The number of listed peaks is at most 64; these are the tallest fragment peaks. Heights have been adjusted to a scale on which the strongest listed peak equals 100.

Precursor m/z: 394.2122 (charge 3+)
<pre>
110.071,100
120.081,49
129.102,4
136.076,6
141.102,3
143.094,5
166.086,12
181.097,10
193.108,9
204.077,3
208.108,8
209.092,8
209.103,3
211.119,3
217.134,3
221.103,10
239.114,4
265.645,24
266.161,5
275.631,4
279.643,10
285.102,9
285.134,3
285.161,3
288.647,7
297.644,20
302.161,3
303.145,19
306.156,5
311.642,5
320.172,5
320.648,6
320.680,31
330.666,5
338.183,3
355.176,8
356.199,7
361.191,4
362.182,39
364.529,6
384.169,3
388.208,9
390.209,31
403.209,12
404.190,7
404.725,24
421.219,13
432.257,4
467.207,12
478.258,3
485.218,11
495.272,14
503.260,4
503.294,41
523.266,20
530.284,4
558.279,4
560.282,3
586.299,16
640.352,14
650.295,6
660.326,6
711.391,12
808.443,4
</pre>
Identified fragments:
y4 390.209
y5 503.294
y6 640.352
y6++ 320.680
y7 711.391
y7++ 356.199
y8 808.443
y8++ 404.725
y9++ 478.258
b2-H2O 208.108
b2-NH3 209.092
b3-H2O 355.176
b5-H2O 523.266
b6-H2O 660.326
b6-H2O++ 330.666
prec-H2O+++ 388.208
int AH 209.103
int PAH 306.156
H immonium 110.071
F immonium 120.081
ID: QPFPAHIGRSA
Conf.: confident
Modified residues: none
Elemental formula: C53H81N17O14
Precursor error: -0.1 ppm
Protein match: ARF GTPase-activating protein GIT2 (GIT2, Q14161)
Protein positions: 542-552
Observed mass: 1179.615 Da
Order taken from the database: Q1-P2, G8-A11

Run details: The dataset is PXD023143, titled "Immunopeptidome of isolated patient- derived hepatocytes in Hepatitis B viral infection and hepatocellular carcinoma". Biological source: Homo sapiens. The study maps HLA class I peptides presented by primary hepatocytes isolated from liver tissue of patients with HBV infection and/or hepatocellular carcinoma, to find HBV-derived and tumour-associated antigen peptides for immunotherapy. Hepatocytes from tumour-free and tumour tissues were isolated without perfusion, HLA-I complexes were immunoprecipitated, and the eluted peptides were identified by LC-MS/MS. Experimental condition: extract: HLA-I bound peptides (immunoprecipitation). Protease treatment was omitted before the peptides were measured. Spectra from Orbitrap Fusion Lumos, fragmentation method HCD.